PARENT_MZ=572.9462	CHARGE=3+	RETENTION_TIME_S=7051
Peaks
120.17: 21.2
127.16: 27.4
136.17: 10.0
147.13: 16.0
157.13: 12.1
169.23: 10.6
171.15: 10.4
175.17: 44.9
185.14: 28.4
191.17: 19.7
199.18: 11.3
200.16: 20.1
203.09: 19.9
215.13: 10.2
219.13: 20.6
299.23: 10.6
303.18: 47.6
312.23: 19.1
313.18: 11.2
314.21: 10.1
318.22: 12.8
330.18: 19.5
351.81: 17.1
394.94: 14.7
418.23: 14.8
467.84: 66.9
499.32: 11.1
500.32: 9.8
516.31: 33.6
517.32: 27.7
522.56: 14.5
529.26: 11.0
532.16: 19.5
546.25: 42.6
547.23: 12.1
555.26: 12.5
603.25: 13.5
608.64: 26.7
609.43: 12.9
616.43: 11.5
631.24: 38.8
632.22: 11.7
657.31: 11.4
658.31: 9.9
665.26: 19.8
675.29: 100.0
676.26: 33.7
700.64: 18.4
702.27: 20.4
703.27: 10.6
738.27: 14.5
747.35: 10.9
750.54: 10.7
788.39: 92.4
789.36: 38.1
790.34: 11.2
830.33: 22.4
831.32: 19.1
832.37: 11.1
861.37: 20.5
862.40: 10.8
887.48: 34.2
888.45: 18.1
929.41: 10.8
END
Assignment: AMEEAVAQVLEQDQR
Probability: 99%
Modified residues: none; Intensity explained: 50%; Backbone bonds with an ion: 11 of 14; Precursor neutral mass: 1715.817 Da; Residues whose order the peaks leave open: A1-M2, E3-A5
Ion assignments: 175.17 (y1+ +R); 303.18 (y2+ +Q); 418.23 (y3+ +D); 546.25 (y4+ +Q); 675.29 (y5+ +E); 788.39 (y6+ +L); 887.48 (y7+ +V); 203.09 (b2+ +AM); 532.16 (b5+ +EEA); 631.24 (b6+ +V); 702.27 (b7+ +A); 351.81 (b7++); 830.33 (b8+ +Q); 929.41 (b9+ +V); 157.13 (y1-H2O+); 529.26 (y4-NH3+); 657.31 (y5-H2O+); 603.25 (a6+); 547.23 (y4+ isotope); 632.22 (b6+ isotope); 676.26 (y5+ isotope); 703.27 (b7+ isotope); 789.36 (y6+ isotope); 888.45 (y7+ isotope)

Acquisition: Enzyme used for proteolysis: trypsin. These are HCD spectra. MS2 resolution: low (0.5 m/z tolerance).